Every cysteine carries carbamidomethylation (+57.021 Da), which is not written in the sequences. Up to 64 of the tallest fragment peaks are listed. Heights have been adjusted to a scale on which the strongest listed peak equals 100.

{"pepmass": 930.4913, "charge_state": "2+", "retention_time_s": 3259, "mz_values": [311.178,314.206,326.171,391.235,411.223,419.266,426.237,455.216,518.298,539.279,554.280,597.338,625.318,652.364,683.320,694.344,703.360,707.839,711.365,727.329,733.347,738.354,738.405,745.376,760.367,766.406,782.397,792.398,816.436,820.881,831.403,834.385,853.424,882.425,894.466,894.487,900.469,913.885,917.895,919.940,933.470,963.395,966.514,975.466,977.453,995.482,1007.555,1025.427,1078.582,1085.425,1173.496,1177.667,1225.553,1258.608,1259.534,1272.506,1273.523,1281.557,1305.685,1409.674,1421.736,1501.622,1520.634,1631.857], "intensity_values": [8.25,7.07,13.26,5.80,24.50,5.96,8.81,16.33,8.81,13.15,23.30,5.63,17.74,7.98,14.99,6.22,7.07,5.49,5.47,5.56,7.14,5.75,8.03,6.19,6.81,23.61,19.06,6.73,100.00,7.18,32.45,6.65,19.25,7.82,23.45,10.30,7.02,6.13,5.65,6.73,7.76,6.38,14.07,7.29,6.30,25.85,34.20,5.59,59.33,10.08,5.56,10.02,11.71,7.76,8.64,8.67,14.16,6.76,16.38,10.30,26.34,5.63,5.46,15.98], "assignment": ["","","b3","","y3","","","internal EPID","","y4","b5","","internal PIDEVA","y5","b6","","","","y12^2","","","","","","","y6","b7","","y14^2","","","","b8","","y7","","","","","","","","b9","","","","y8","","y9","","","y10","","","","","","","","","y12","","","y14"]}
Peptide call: VEPIDEVAIQNLQTYK
Match probability: 0.99
Formula: C83H134N20O28
Precursor error: +0.2 ppm
Backbone bonds with an ion: 12 of 15
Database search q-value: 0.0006
Observed mass: 1858.968 Da
Cleavage: one end was not made by the enzyme
Order not shown by the fragments: V1-E2, T14-K16

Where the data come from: The sample derives from Arabidopsis thaliana. Recorded for this sample: extract: IgG bead affinity purification, in-gel tryptic digest. The digestion used trypsin. Data acquired on maXis.